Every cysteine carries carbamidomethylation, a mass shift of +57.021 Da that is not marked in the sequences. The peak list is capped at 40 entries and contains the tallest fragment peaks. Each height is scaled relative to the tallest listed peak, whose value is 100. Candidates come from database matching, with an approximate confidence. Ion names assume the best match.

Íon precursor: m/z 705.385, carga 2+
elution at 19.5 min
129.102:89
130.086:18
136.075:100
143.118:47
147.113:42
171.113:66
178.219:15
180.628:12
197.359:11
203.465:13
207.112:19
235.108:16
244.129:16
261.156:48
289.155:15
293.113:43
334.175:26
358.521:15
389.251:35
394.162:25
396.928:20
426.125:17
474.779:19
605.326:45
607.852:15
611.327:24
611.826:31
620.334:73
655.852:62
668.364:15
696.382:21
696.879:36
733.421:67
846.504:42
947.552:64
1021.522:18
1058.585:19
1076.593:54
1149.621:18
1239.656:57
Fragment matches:
y1-H2O: 129.102
y1-NH3: 130.086
Imm-Y: 136.075
a2: 143.118
y1: 147.113
b2: 171.113
internal AY-CO: 207.112
internal AY: 235.108
y2-NH3: 244.129
y2: 261.156
internal YE: 293.113
b3: 334.175
y3: 389.251
internal YET: 394.162
y5: 605.326
y10-H2O^2: 611.327
y10-NH3^2: 611.826
y10^2: 620.334
y11^2: 655.852
prec-H2O^2: 696.382
prec-NH3^2: 696.879
y6: 733.421
y7: 846.504
y8: 947.552
b9: 1021.522
y9-H2O: 1058.585
y9: 1076.593
b10: 1149.621
y10: 1239.656
Assignment: VAYETLKTDKNK
Estimated confidence: confident
Also possible: n/a
Modified residues: none
Calculated mass: 1408.7562 Da
Protein match: Lipid/polyisoprenoid-binding YceI-like domain-containing protein (Fjoh_1780, A5FJ04)
Position in protein: 95-106
Neutral mass: 1408.755 Da

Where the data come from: Derived from Flavobacterium johnsoniae UW101. Experimental condition: strain: UW101; extract: SDS-PAGE gel bands, trypsin digest. Digestion enzyme: trypsin. The experiment used Orbitrap Fusion Lumos as its mass spectrometer.